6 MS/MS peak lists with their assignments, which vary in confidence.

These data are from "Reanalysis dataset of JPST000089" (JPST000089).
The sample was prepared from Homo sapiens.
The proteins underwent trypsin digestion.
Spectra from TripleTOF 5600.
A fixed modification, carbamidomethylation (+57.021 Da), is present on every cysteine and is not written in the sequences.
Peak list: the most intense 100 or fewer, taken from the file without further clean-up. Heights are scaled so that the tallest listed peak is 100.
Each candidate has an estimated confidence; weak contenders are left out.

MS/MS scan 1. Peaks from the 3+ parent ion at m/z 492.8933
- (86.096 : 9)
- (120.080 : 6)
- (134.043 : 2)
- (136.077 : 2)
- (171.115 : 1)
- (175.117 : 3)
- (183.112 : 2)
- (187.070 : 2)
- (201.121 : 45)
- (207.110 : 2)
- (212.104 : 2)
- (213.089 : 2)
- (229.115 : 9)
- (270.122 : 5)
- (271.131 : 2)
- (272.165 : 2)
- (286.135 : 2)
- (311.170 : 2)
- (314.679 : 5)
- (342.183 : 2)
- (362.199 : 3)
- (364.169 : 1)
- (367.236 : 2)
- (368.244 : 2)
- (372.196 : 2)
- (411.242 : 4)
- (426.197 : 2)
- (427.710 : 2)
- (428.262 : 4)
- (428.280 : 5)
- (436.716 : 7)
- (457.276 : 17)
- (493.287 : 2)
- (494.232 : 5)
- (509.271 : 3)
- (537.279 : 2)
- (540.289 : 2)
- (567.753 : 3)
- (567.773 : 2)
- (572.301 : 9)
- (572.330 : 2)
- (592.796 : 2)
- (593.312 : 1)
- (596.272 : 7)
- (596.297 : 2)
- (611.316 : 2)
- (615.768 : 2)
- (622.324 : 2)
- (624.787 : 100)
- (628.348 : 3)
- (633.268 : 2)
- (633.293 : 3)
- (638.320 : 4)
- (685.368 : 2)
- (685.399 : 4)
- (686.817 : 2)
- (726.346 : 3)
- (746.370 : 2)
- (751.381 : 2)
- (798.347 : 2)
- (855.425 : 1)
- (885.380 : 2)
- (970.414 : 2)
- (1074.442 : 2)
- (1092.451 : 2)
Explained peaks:
mz,ion
175.117,y1
428.280,y3
628.348,y5
314.679,y5^2+
372.196,y6^2+
436.716,y7^2+
567.753,y9^2+
596.272,y10^2+
624.787,y11^2+
229.115,b2
286.135,b3
411.242,y3-NH3
540.289,y4-NH3
611.316,y5-NH3
726.346,y6-NH3
427.710,y7-H2O^2+
970.414,y8-NH3
615.768,y11-H2O^2+
201.121,a2
187.070,internal DA
86.096,L/I immonium
120.080,F immonium
Call: DLGGFDEDAEPRR (near certain, 99%)
Formula: C61H93N19O24
Calculated monoisotopic mass: 1475.6641 Da
Error: -4.1 ppm
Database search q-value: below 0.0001
Protein match: 45 kDa calcium-binding protein (SDF4, Q9BRK5)

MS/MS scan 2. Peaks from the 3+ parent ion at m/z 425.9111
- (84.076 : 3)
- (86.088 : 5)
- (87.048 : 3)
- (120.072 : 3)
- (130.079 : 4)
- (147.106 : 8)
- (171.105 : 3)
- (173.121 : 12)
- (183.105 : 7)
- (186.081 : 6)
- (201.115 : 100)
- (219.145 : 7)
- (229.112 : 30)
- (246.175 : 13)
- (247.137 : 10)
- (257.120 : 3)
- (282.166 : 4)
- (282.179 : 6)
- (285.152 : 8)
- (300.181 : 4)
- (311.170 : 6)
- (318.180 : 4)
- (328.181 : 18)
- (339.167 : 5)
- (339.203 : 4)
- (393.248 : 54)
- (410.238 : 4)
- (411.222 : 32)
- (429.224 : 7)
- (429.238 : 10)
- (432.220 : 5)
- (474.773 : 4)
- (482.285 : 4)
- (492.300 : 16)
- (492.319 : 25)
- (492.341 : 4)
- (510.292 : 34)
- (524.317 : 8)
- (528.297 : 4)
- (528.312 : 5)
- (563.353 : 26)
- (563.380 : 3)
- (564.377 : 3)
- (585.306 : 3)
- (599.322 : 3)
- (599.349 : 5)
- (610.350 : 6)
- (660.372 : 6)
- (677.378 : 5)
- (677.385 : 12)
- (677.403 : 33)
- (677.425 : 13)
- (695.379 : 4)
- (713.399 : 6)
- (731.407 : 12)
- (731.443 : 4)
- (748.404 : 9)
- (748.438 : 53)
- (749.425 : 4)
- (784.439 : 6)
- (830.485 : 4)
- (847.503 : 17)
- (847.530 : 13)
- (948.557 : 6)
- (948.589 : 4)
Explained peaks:
mz,ion
393.248,y3
492.319,y4
563.353,y5
282.179,y5^2+
677.403,y6
339.203,y6^2+
748.438,y7
847.503,y8
948.557,y9
474.773,y9^2+
524.317,y10^2+
328.181,b3
429.238,b4
528.297,b5
599.349,b6
660.372,y6-NH3
731.407,y7-NH3
830.485,y8-NH3
411.222,b4-H2O
510.292,b5-H2O
695.379,b7-H2O
318.180,internal AVF
Call: DIVTVANAVFVK (near certain, 99%)
Formula: C59H98N14O17
Calculated monoisotopic mass: 1274.7234 Da
Error: -9.4 ppm
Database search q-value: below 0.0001
Protein match: Glia-derived nexin (SERPINE2, P07093)

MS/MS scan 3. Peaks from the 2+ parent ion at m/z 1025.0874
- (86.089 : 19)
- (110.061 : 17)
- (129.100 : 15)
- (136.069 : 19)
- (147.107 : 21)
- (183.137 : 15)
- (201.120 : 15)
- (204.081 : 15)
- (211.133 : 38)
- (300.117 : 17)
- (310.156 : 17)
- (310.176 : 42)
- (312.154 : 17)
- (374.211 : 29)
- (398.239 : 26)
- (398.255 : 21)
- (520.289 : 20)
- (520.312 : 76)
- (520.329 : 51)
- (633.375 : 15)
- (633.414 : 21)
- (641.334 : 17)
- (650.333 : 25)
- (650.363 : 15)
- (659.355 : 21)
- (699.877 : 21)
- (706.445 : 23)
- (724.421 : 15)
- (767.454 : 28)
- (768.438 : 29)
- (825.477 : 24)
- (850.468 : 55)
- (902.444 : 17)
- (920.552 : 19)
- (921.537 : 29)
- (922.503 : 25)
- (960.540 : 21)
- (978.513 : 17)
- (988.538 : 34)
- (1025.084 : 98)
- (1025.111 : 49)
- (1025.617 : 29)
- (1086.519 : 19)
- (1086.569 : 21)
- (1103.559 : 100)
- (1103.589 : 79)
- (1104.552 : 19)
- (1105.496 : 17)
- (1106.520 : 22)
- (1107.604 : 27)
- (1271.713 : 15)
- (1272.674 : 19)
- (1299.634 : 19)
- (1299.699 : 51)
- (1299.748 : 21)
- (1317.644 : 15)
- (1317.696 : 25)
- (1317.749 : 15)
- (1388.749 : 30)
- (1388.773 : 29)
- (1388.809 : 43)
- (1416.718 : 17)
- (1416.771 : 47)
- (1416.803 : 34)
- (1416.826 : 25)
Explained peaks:
mz,ion
310.176,y2
520.312,y4
633.414,y5
398.255,b3
724.421,b6
825.477,b7
988.538,b8
1103.559,b9
1317.696,b11
659.355,b11^2+
1416.771,b12
1086.519,b9-NH3
1299.699,b11-H2O
650.333,b11-H2O^2+
699.877,b12-H2O^2+
960.540,a8
1388.773,a12
1025.084,prec^2+
374.211,internal PIY
Call: RLQPQTTYDITVLPIYK (near certain, 99%)
Formula: C95H153N23O27
Calculated monoisotopic mass: 2048.1306 Da
Error: +14.4 ppm
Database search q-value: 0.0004
Protein match: Collagen alpha-1(XII) chain (COL12A1, Q99715)

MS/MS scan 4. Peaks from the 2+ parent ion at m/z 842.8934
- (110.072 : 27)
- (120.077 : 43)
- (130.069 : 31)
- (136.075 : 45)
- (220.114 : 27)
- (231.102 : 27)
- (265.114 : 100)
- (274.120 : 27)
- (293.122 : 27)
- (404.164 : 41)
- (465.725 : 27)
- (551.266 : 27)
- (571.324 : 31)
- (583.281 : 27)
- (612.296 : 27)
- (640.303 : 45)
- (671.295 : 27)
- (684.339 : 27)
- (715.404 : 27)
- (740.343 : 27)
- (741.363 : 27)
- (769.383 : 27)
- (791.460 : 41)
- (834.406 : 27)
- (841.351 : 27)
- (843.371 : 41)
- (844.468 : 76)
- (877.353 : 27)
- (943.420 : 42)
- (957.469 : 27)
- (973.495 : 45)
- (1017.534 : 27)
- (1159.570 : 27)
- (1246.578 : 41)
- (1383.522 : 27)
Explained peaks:
mz,ion
973.495,y9
1159.570,y11
1246.578,y12
265.114,b2
136.075,Y immonium
Call: YTSSSADSEEGKAPQK (very likely, 90%)
Formula: C69H109N19O30
Calculated monoisotopic mass: 1683.7588 Da
Error: +8.0 ppm
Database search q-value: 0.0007
Protein match: Teneurin-4 (TENM4, Q6N022)

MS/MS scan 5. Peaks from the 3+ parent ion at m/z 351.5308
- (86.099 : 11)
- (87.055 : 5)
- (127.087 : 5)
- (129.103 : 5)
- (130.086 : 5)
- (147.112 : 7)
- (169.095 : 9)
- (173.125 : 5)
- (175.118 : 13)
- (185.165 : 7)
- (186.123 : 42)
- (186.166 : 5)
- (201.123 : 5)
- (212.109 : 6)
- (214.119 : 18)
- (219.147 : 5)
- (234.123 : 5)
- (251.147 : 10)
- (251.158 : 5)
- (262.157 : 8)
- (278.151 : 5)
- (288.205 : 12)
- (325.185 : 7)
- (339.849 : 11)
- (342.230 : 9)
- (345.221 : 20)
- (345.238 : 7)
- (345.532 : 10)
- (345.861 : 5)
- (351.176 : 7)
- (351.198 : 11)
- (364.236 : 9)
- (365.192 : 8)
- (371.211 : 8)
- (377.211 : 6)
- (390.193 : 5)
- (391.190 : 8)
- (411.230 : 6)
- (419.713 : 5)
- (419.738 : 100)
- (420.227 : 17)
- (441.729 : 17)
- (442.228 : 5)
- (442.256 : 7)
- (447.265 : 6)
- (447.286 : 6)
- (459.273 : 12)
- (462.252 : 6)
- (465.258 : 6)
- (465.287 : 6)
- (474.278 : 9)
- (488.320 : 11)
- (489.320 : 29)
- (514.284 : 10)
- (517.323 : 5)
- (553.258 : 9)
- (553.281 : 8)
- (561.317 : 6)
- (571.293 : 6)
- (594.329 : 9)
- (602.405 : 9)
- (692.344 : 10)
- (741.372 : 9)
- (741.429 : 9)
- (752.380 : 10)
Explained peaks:
mz,ion
175.118,y1
288.205,y2
345.221,y3
459.273,y4
251.147,b2
364.236,b3
465.287,b4
594.329,b5
571.293,y5-NH3
447.265,b4-H2O
345.532,prec-H2O^3+
345.861,prec-NH3^3+
86.099,L/I immonium
87.055,N immonium
Call: IHLTENGIR (very likely, 90%)
Formula: C45H77N15O14
Calculated monoisotopic mass: 1051.5774 Da
Error: -6.5 ppm
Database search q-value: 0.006
Protein match: Leucine--tRNA ligase, cytoplasmic (LARS1, Q9P2J5)

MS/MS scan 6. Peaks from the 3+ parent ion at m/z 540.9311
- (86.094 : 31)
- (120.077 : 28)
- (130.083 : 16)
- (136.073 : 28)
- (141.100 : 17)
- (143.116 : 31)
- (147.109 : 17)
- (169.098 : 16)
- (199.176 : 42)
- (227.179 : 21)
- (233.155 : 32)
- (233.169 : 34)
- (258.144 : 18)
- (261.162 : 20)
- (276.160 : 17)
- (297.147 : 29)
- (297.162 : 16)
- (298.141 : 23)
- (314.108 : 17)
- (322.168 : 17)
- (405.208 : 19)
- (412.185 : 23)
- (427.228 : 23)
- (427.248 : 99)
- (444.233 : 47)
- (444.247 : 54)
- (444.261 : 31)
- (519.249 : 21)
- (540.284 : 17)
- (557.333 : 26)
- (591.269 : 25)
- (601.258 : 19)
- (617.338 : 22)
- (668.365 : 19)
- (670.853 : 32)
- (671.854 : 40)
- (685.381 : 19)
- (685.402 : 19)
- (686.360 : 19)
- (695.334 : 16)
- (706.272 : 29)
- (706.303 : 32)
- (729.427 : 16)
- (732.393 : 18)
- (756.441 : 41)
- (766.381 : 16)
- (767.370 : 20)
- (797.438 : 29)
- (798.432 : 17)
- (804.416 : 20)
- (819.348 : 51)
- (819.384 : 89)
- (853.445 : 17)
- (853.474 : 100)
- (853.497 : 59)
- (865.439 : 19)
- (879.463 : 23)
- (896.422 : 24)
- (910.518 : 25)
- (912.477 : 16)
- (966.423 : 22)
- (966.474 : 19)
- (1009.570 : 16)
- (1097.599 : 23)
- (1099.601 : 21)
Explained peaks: none made
Call: unidentified